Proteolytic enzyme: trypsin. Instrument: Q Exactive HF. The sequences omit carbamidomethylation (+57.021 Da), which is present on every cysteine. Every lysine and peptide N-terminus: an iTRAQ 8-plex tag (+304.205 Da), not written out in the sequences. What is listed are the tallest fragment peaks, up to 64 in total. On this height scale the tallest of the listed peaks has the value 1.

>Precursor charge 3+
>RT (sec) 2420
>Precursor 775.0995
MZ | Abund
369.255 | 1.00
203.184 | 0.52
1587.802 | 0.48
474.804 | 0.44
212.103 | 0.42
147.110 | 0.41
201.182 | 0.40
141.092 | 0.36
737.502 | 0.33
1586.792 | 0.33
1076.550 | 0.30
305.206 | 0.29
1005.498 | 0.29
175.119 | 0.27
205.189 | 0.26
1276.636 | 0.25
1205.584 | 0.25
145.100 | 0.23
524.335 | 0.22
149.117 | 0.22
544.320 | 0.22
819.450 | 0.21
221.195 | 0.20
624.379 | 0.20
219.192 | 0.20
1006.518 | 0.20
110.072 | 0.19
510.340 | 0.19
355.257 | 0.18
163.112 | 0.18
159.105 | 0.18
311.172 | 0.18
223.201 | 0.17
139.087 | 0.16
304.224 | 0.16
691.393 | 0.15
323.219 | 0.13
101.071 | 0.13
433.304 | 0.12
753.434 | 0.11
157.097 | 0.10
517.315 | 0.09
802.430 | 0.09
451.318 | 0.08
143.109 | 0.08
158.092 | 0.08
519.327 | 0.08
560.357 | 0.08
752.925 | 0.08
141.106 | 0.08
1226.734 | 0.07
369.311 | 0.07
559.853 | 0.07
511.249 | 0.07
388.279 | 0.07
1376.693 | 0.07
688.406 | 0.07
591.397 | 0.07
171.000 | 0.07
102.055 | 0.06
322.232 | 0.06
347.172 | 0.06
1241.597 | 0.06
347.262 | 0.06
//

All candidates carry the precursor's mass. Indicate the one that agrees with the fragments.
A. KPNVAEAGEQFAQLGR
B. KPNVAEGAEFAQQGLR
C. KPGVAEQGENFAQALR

It's A: KPNVAEAGEQFAQLGR. b and y ions matched in the spectrum: 17 for A, 14 for B and 8 for C.

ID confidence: almost certain
Peak annotations:
* 101.071 = immonium Q
* 102.055 = immonium E
* 158.092 = y1-NH3
* 175.119 = y1
* 311.172 = int. PNV
* 347.172 = int. QFA
* 369.255 = b1++
* 474.804 = b3++
* 511.249 = int. PNVAE
* 524.335 = b4++
* 544.320 = y5
* 559.853 = b5++
* 560.357 = b5++ isotope
* 624.379 = b6++
* 688.406 = b8++
* 691.393 = y6
* 737.502 = b1
* 752.925 = b9++
* 802.430 = y7-NH3
* 819.450 = y7
* 1005.498 = y9
* 1076.550 = y10
* 1205.584 = y11
* 1276.636 = y12
* 1586.792 = y15
* 1587.802 = y15 isotope